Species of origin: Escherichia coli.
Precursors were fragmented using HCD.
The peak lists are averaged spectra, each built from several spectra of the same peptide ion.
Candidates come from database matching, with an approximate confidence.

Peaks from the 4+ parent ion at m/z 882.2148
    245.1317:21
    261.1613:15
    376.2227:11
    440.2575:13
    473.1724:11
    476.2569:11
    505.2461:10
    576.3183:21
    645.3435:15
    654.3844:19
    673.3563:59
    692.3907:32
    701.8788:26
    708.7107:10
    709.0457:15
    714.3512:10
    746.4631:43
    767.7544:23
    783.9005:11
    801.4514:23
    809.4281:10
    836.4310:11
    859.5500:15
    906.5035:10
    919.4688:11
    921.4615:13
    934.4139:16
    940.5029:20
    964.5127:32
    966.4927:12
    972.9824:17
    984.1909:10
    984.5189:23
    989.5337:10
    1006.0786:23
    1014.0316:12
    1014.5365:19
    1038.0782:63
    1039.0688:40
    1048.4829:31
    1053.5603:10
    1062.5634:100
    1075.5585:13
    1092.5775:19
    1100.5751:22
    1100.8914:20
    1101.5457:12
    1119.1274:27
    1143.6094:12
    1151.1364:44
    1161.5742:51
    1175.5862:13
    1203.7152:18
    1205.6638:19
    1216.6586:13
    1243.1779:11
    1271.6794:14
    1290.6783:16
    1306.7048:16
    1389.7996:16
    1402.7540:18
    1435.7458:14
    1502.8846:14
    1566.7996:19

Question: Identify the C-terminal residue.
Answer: The residue is lysine (K).

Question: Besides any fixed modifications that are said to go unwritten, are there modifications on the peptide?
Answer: No, nothing to report.

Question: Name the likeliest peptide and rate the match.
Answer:
* VKGQYPEMDIKIPFLTVMETLQYKPAESAAK: 0.99

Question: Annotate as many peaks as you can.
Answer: 245.1317 int(PF); 261.1613 int(FL); 376.2227 y4+; 473.1724 int(PEMD); 576.3183 b5+; 645.3435 b11++; 701.8788 b12++; 708.7107 y19+++; 709.0457 y19+++ isotope; 714.3512 int(PEMDIK); 783.9005 y14++; 801.4514 y8+; 940.5029 y17++; 964.5127 y9+; 984.1909 b25+++; 984.5189 b25+++ isotope; 1014.0316 y18++; 1014.5365 y18++ isotope; 1048.4829 b9+; 1053.5603 y19-H2O++; 1062.5634 y19++; 1075.5585 y10-NH3+; 1092.5775 y10+; 1161.5742 b10+; 1205.6638 y11+; 1306.7048 y12+; 1402.7540 b12+; 1435.7458 y13+; 1566.7996 y14+

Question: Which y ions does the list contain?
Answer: y4, y8, y9, y10, y11, y12, y13, y14, y17, y18 and y19.

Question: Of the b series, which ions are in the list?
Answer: b5, b9, b10, b11, b12 and b25.

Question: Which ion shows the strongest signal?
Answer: m/z 1062.5634 corresponds to y19++, i.e. the last 19 residues (PFLTVMETLQYKPAESAAK), charge 2+.